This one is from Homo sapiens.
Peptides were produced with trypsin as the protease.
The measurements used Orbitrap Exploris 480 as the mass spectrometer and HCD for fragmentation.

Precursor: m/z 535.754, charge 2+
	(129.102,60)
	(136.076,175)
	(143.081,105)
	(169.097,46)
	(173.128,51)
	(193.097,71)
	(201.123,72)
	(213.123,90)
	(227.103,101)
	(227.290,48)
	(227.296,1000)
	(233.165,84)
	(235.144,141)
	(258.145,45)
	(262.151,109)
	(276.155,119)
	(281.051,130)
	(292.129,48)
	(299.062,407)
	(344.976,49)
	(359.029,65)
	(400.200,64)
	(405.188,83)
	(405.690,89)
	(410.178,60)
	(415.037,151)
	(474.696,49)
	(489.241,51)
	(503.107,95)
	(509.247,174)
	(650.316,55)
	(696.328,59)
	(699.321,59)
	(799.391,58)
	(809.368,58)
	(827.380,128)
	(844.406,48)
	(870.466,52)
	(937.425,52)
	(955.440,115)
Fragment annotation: y2-NH3 227.103; b8-H2O++ 405.188; b4 410.178; b5 509.247; b6 699.321; a8 799.391; b8-H2O 809.368; b8 827.380; b9-H2O 937.425; b9 955.440
Proposed peptide: GNTHVW[+3.9949]GAQP
Certainty: 90%
Modified residues: oxidation to kynurenine on W6 | Elemental formula: C46H67N15O15 | Monoisotopic mass: 1069.4941 Da | Explained intensity: 20% | Protein's organism: Homo sapiens | Measured neutral mass: 1069.493 Da | Residues the ladder does not order: G1-H4, G7-A8